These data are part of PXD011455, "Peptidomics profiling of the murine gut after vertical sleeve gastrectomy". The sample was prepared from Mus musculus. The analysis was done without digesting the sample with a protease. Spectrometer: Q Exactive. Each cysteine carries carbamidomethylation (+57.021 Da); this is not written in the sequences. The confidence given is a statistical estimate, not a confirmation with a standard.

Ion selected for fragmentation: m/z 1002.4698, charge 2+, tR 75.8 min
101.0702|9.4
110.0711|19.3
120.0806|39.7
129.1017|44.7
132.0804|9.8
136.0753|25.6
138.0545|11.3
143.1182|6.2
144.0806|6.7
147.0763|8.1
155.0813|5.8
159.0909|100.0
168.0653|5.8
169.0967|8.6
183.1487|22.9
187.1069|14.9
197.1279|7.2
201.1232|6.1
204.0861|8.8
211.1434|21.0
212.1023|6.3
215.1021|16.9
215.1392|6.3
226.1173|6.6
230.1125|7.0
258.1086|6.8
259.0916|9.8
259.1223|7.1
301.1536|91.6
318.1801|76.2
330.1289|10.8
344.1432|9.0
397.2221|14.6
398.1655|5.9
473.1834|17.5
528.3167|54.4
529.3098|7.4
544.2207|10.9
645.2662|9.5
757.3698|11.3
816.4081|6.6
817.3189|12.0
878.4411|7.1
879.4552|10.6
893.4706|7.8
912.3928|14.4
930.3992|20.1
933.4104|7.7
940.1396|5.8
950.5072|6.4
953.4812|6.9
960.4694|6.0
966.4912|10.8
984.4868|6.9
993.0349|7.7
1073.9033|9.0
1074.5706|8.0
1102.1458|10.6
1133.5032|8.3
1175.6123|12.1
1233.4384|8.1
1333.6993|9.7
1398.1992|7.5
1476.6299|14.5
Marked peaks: y2 = 318.18; y4 = 528.32; b2 = 215.10; b3 = 344.14; b4 = 473.18; b5 = 544.22; b6 = 645.27; b8 = 817.32; b9 = 930.40; b14 = 1476.63; b9-H2O = 912.39; a2 = 187.11; int(EEA) = 330.13; int(PIW) = 397.22; immonium Q = 101.07; immonium W = 159.09
Plausible peptides:
* DVEEATDGLSTTQEPIWL - probable, 90%
PTMs: none; Molecular formula: C87H134N20O34; Calculated mass: 2002.9371 Da; Precursor mass error: -6.0 ppm; Share of listed intensity explained: 41%; Source protein: Endoplasmic reticulum resident protein 27 (Erp27, Q9D8U3)